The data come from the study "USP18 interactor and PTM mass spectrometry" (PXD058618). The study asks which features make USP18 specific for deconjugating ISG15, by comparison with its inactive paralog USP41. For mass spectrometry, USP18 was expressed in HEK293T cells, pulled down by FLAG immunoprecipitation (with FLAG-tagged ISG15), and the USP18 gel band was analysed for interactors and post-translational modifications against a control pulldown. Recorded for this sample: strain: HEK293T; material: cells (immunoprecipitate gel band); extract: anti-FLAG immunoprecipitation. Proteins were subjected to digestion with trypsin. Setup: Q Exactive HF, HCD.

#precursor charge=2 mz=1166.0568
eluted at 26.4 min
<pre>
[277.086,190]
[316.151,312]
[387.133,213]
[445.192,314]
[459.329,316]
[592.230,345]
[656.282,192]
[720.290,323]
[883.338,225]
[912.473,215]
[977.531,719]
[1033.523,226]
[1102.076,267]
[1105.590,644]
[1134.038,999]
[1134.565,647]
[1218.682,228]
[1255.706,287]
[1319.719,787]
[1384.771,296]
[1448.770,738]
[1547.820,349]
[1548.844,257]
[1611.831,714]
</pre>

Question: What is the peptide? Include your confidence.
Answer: SDLEM(+15.99)QYETLQEELM(+15.99)ALKK [very high, 99%]

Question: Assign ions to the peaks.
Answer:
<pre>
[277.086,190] internal-EM(+15.99)
[316.151,312] b3
[387.133,213] unassigned
[445.192,314] b4
[459.329,316] y4
[592.230,345] b5
[656.282,192] unassigned
[720.290,323] b6
[883.338,225] b7
[912.473,215] unassigned
[977.531,719] y8
[1033.523,226] unassigned
[1102.076,267] unassigned
[1105.590,644] y9
[1134.038,999] unassigned
[1134.565,647] unassigned
[1218.682,228] y10
[1255.706,287] unassigned
[1319.719,787] y11
[1384.771,296] y12-CH4SO
[1448.770,738] y12
[1547.820,349] unassigned
[1548.844,257] unassigned
[1611.831,714] y13
</pre>

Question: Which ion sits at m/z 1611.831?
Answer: m/z 1611.831 is assigned as y13, that is, the last 13 residues (YETLQEELMALKK), charge 1+.

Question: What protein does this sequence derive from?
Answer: Keratin, type I cytoskeletal 9 (KRT9, P35527), residues 272 to 290.